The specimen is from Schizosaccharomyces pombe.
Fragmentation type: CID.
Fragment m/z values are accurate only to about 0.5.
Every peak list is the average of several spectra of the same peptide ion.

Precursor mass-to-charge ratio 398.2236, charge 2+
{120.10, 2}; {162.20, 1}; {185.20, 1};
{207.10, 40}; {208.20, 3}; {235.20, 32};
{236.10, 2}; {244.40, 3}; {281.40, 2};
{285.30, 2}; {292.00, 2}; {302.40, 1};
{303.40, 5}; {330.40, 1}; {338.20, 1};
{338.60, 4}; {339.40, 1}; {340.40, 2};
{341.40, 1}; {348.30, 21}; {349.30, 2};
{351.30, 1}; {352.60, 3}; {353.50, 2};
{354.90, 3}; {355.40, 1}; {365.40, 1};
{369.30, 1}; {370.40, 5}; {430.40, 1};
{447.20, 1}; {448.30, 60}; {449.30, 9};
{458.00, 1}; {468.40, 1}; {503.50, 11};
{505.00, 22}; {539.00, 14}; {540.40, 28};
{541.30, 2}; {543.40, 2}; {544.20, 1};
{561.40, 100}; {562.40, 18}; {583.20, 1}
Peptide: SFLPFGK
Confidence: 95%
Modified residues: none; Theoretical neutral mass: 794.4327 Da; Bonds covered: 3 of 6; Source protein: Putative cell agglutination protein pfl8 (pfl8, Q92344); Order not fixed by the main ion series: P4-K7
What each peak is:
207.10 a2
235.20 b2
281.40 y5²⁺
348.30 b3
354.90 y6²⁺
448.30 y4
449.30 y4 isotope
543.40 y5-H2O
561.40 y5
562.40 y5 isotope